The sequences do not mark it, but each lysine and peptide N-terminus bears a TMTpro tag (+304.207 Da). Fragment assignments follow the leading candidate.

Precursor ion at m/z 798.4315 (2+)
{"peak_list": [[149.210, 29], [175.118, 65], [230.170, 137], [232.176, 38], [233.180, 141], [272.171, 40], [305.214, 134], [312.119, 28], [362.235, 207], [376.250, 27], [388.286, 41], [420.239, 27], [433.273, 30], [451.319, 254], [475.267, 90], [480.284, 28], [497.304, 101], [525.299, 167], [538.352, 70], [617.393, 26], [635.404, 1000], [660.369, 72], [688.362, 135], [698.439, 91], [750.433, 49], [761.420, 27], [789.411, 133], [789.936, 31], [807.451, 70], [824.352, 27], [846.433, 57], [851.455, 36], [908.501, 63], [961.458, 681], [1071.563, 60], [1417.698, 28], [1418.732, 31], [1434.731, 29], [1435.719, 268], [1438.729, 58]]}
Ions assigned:
- y1 +K, 451.319
- y2 +S, 538.352
- y3 +P, 635.404
- y4 +D, 750.433
- y5 +G, 807.451
- y6 +T, 908.501
- y7 +Y, 1071.563
- b1 +G, 362.235
- b2 +Y, 525.299
- b3 +Y, 688.362
- b4 +T, 789.411
- b5 +G, 846.433
- b6 +D, 961.458
- y3-18, 617.393
- a2, 497.304
- a3, 660.369
- a4, 761.420
- tag ion, 305.214
Leading candidate: GYYTGDPSK
Conf.: 99%
Modifications: only the fixed ones | Error: -0.2 ppm | Explained intensity: 71% | Cleavages seen: 8 of 8 | Protein: Glutathione S-transferase 3, mitochondrial (Mgst3, Q9CPU4) | Organism: Mus musculus | Specificity: one end was not made by the enzyme

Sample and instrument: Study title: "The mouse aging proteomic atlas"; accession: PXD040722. Origin (species): Mus musculus. Conditions of this sample: strain: C57BL/6J; genotype: wild type; mixed in run: ages 6, 15, 24 and 30 months. Protein cleavage by trypsin. Acquired on Orbitrap Fusion Lumos.